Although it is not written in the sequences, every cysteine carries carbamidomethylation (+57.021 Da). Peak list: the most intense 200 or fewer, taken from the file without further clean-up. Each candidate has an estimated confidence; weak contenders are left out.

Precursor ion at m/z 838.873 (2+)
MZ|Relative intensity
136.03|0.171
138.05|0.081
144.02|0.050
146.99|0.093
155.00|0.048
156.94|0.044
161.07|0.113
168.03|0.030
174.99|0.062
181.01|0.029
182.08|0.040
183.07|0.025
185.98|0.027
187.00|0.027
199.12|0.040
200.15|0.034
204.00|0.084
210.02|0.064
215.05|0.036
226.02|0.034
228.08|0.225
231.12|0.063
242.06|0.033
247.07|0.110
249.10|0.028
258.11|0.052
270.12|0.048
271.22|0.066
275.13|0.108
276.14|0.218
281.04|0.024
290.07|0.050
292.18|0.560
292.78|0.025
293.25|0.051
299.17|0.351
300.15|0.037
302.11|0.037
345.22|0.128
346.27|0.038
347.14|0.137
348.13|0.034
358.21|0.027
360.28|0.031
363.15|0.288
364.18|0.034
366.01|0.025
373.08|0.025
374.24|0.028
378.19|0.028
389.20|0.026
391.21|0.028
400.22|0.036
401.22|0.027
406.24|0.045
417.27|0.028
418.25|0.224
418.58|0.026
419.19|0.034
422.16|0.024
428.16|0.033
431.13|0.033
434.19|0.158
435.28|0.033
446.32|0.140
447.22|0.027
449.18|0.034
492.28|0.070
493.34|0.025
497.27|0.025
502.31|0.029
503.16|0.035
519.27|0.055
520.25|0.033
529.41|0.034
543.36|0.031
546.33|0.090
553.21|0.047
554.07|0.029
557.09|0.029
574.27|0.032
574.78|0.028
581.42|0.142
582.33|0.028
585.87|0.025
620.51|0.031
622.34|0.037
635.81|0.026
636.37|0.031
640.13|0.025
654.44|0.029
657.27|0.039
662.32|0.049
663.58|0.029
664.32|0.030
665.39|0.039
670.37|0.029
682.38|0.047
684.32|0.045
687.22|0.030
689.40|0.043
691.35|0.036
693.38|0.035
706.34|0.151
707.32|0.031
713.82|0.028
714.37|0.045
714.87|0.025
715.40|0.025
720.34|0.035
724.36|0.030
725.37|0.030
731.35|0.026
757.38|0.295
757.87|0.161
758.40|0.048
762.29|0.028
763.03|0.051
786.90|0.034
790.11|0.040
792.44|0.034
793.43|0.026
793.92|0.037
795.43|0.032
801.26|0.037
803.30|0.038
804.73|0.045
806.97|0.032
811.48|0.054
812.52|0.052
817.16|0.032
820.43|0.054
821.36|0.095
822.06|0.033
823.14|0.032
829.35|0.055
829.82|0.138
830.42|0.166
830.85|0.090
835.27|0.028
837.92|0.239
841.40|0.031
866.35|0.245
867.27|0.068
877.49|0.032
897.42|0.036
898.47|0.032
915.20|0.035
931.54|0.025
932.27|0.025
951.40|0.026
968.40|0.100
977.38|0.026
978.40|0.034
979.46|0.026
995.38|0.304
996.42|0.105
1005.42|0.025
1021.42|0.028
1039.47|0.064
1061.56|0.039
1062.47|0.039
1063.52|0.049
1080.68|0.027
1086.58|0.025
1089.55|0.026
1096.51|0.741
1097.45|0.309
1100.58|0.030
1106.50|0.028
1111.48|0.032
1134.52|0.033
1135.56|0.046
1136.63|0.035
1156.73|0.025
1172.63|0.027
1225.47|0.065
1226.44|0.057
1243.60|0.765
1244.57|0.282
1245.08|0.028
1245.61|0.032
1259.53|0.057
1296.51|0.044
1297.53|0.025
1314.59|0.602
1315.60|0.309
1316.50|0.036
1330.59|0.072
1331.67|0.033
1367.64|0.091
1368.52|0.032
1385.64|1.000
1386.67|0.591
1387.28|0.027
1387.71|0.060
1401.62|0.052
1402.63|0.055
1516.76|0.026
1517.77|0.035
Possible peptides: unassigned
Observed mass: 1675.731 Da

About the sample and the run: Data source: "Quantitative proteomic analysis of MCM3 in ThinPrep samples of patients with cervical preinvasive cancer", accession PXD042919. Species sampled: Homo sapiens. ThinPrep cell pellet lysed in RapiGest, sonicated, reduced, alkylated and trypsin-digested; nanoLC on PepMap C18 with 30 min gradient; DDA top-speed HCD on Orbitrap Fusion or Fusion Lumos; Mascot search. Sample conditions: material: cervical cytology cells (ThinPrep liquid-based sample); method: Orbitrap Fusion, DDA. The digesting enzyme was trypsin. The fragment scans are low resolution (about ±0.5 m/z).